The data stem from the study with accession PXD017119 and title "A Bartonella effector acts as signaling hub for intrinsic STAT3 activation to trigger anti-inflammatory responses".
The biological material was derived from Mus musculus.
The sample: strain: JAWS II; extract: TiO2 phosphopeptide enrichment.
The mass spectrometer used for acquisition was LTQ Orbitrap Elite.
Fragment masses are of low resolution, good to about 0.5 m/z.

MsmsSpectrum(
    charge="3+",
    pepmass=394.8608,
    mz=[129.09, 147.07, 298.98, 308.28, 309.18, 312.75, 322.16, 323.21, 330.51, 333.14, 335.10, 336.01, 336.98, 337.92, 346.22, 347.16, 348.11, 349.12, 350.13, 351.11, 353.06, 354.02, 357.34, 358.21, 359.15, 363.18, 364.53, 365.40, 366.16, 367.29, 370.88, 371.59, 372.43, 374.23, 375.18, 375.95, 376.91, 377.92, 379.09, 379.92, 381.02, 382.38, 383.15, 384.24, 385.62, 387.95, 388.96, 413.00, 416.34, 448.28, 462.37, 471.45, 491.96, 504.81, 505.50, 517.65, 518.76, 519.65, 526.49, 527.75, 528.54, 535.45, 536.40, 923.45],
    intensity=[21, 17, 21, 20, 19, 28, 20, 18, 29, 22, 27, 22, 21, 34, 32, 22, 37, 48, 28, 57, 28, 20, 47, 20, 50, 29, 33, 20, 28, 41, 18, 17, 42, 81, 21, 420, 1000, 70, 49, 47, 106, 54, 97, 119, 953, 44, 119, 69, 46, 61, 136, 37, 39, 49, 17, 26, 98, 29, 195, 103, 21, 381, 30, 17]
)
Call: QLDGSM(+15.99)STVTK
Confidence in the match: 75%
Measured neutral mass: 1181.561 Da
Fragment ions: 357.34 is b3 | 385.62 is y7^2+ | 388.96 is p-18^3+ | 448.28 is y4 | 462.37 is y9-18^2+ | 471.45 is y9^2+ | 518.76 is b10^2+ or y10-18^2+ | 527.75 is y10^2+ | 535.45 is y5 | 536.40 is y5 isotope